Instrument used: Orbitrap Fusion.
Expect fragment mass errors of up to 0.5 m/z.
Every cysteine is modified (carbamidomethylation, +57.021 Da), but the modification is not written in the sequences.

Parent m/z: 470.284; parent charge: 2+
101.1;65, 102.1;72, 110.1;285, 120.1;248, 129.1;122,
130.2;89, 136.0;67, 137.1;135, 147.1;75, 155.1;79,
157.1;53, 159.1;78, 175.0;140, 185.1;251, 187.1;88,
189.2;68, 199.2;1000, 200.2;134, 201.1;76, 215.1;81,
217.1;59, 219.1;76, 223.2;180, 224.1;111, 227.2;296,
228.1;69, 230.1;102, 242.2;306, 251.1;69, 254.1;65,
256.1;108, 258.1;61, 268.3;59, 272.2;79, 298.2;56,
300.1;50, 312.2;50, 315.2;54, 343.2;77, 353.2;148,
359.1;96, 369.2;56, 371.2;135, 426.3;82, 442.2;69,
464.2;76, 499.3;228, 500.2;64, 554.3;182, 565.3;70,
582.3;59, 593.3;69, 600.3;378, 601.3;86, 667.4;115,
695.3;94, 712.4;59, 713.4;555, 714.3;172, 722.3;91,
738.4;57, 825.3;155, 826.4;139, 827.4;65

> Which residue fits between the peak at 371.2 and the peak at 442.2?
The observed gap, 71.0, agrees with the residue mass of alanine (A), 71.0.

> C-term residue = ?
Lysine [K].

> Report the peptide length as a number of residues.
The peptide is 9 residues long.

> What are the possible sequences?
LILTGAESK[Label:13C(6)15N(2)] (confidence 0.99)

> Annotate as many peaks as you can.
155.1	y1
242.2	y2
371.2	y3
442.2	y4
499.3	y5
600.3	y6
713.4	y7
227.2	b2
137.1	y1-H2O
353.2	y3-H2O
582.3	y6-H2O
199.2	a2
312.2	a3
500.2	y5 isotope
601.3	y6 isotope
714.3	y7 isotope

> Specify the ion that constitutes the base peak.
That peak, m/z 199.2, is a2: the first 2 residues (LI), charge 1+, minus CO.